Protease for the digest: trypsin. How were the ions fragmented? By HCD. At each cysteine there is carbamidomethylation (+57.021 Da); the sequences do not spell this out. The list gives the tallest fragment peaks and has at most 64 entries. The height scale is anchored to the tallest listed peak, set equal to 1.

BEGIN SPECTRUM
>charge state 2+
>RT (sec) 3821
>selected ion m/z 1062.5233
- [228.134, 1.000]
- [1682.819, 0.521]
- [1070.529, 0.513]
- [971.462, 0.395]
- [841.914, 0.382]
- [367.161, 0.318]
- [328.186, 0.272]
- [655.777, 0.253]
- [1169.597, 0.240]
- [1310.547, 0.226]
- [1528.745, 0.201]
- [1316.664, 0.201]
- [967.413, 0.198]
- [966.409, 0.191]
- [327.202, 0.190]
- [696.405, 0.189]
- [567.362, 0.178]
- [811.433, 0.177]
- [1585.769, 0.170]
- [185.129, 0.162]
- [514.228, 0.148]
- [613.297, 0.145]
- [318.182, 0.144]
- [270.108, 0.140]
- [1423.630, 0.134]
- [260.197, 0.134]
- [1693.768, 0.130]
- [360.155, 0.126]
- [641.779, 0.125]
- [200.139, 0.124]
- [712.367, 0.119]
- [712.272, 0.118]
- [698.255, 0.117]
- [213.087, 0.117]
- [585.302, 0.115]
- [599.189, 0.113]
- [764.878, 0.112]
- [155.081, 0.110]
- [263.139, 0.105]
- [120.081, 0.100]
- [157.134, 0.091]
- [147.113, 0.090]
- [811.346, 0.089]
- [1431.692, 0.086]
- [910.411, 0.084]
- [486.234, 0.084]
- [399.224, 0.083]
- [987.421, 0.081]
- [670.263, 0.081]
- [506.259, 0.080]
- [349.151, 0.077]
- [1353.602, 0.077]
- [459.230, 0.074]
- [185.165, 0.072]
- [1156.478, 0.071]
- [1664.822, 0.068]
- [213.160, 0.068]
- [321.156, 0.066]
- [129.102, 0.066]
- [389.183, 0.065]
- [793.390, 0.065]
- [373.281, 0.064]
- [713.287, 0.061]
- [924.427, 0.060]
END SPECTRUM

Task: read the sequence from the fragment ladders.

The precursor appears at m/z 1062.5233 with charge 2+; its neutral mass is 2123.032 Da.

We read the y series from the C-terminus, starting from water plus a proton (19.018):
y1 147.113: +128.095 = K
y2 260.197: +113.084 = L/I
y3 373.281: +113.084 = L/I
y5 567.362: +194.081 = possibly G + H (order not shown)
y6 696.405: +129.043 = E
y7 811.433: +115.028 = D
y8 971.462: +160.029 = C(+57.02)
y9 1070.529: +99.067 = V
y10 1169.597: +99.068 = V
y11 1316.664: +147.067 = F
y12 1431.692: +115.028 = D
y13 1528.745: +97.053 = P
y14 1585.769: +57.024 = G
y15 1682.819: +97.050 = P
The last y ion falls 441.22 short of MH+, which corresponds to a gap, not read here

The b series is read from the N-terminus and starts from a proton (1.007):
b2 228.134: +227.127 = possibly A + R, or L/I + N, or Q + V (order not shown)
b3 327.202: +99.068 = V

Given the precursor mass, the b ion at 327.202 and the y ion at 1682.819 break bonds that are 115.03 apart: D

Reading, N- to C-terminus: <gap 227.127>VDPGPDFVVCDE<gap 194.081>LLK (unresolved stretches are given as masses). Read L as L or I.

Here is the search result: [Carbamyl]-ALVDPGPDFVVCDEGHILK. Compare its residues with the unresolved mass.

227.127 = [Carbamyl]-AL (calculated 227.127)
194.081 = GH (calculated 194.080)
The whole peptide comes to 2123.036 Da, against 2123.032 measured.

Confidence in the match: 99%
Identified fragments:
mz,ion
120.081,imm(F)
129.102,y1-18
147.113,y1
155.081,internal PG
185.165,internal LV-28
200.139,a2
213.087,internal DP
213.160,internal LV
228.134,b2
260.197,y2
270.108,internal DPG
327.202,b3
328.186,internal LVD
360.155,internal PDF
367.161,internal DPGP
373.281,y3
514.228,internal PGPDF
567.362,y5
585.302,y10(2+)
613.297,internal PGPDFV
696.405,y6
764.878,y13(2+)
793.390,y14(2+)
811.433,y7
841.914,y15(2+)
971.462,y8
1070.529,y9
1169.597,y10
1316.664,y11
1431.692,y12
1528.745,y13
1585.769,y14
1664.822,y15-18
1682.819,y15